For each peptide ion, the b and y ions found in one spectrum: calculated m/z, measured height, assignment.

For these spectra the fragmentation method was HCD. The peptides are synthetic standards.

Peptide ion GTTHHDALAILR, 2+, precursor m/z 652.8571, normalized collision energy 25
175.119 ... 21 y1; 288.203 ... 8 y2; 397.183 ... 34 b4;
401.287 ... 5 y3; 454.769 ... 18 y8^2; 472.324 ... 10 y4;
523.299 ... 77 y9^2; 534.242 ... 30 b5; 573.823 ... 48 y10^2;
585.408 ... 8 y5; 624.346 ... 6 y11^2; 649.269 ... 19 b6;
656.445 ... 31 y6; 720.306 ... 5 b7; 771.472 ... 65 y7;
833.390 ... 5 b8; 904.427 ... 5 b9; 908.531 ... 100 y8;
1017.511 ... 11 b10; 1045.590 ... 6 y9; 1130.595 ... 10 b11

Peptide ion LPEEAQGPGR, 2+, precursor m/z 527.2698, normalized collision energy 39
175.119 ... 15 y1; 211.144 ... 16 b2; 232.140 ... 2 y2;
257.640 ... 1 y5^2; 329.193 ... 13 y3; 340.187 ... 5 b3;
386.215 ... 54 y4; 469.229 ... 4 b4; 470.728 ... 97 y9^2;
514.273 ... 32 y5; 540.266 ... 2 b5; 585.310 ... 61 y6;
668.325 ... 1 b6; 714.353 ... 88 y7; 725.346 ... 1 b7;
843.396 ... 100 y8; 940.448 ... 37 y9

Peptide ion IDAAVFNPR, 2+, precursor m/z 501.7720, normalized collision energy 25
175.119 ... 1 y1; 229.118 ... 67 b2; 272.172 ... 9 y2;
300.155 ... 41 b3; 316.679 ... 6 y5^2; 352.198 ... 1 y6^2;
371.193 ... 23 b4; 386.215 ... 13 y3; 387.716 ... 4 y7^2;
445.230 ... 1 y8^2; 470.261 ... 9 b5; 533.283 ... 100 y4;
617.329 ... 1 b6; 632.352 ... 72 y5; 703.389 ... 47 y6;
731.372 ... 1 b7; 774.426 ... 85 y7; 889.453 ... 52 y8

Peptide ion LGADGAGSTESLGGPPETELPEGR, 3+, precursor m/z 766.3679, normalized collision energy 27
171.113 ... 3 b2; 175.119 ... 3 y1; 229.622 ... 5 y4^2;
232.140 ... 7 y2; 242.150 ... 3 b3; 357.177 ... 4 b4;
361.183 ... 2 y3; 458.236 ... 41 y4; 485.235 ... 4 b6;
514.256 ... 8 y9^2; 542.257 ... 2 b7; 562.783 ... 100 y10^2;
571.320 ... 14 y5; 591.293 ... 7 y11^2; 619.804 ... 3 y12^2;
700.362 ... 12 y6; 801.410 ... 14 y7; 859.379 ... 3 b10;
930.453 ... 23 y8; 942.453 ... 2 y19^2; 946.411 ... 5 b11;
1027.505 ... 41 y9; 1059.495 ... 6 b12; 1116.517 ... 3 b13;
1124.558 ... 11 y10; 1173.538 ... 12 b14; 1181.580 ... 4 y11;
1238.601 ... 9 y12

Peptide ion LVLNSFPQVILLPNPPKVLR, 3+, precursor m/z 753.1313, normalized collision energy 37
175.119 ... 8 y1; 213.160 ... 33 b2; 326.244 ... 3 b3;
355.240 ... 11 y6^2; 460.787 ... 4 y8^2; 527.319 ... 3 b5;
612.419 ... 4 y5; 709.472 ... 25 y6; 792.503 ... 4 y14^2;
823.515 ... 6 y7; 899.499 ... 4 b8; 920.568 ... 100 y8;
1033.652 ... 28 y9; 1146.736 ... 26 y10; 1259.820 ... 20 y11;
1358.888 ... 7 y12; 1584.000 ... 7 y14

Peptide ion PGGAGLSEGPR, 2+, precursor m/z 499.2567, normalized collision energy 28
155.081 ... 51 b2; 175.119 ... 13 y1; 212.103 ... 27 b3;
283.140 ... 40 b4; 329.193 ... 26 y3; 340.162 ... 12 b5;
450.730 ... 11 y10^2; 453.246 ... 19 b6; 458.236 ... 14 y4;
545.268 ... 48 y5; 669.320 ... 17 b8; 715.373 ... 61 y7;
843.432 ... 47 y9; 900.453 ... 100 y10

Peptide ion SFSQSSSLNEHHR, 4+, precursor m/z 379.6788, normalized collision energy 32
175.119 ... 92 y1; 225.122 ... 20 y3^2; 235.108 ... 73 b2;
289.643 ... 8 y4^2; 312.178 ... 92 y2; 322.140 ... 18 b3;
346.665 ... 51 y5^2; 403.207 ... 35 y6^2; 446.723 ... 54 y7^2;
449.237 ... 77 y3; 490.239 ... 19 y8^2; 533.755 ... 5 y9^2;
537.230 ... 4 b5; 578.279 ... 45 y4; 692.322 ... 100 y5;
805.406 ... 15 y6; 892.438 ... 7 y7; 979.470 ... 5 y8

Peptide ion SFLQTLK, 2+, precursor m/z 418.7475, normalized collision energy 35
147.113 ... 79 y1; 235.108 ... 29 b2; 260.197 ... 28 y2;
361.245 ... 34 y3; 489.303 ... 27 y4; 602.387 ... 100 y5;
749.456 ... 11 y6

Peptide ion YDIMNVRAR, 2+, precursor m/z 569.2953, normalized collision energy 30
175.119 ... 13 y1; 246.156 ... 2 y2; 279.098 ... 8 b2;
308.188 ... 1 y5^2; 373.708 ... 3 y6^2; 392.182 ... 4 b3;
402.257 ... 1 y3; 430.250 ... 100 y7^2; 487.764 ... 5 y8^2;
501.326 ... 1 y4; 615.369 ... 3 y5; 746.409 ... 4 y6;
892.435 ... 2 b7; 963.472 ... 2 b8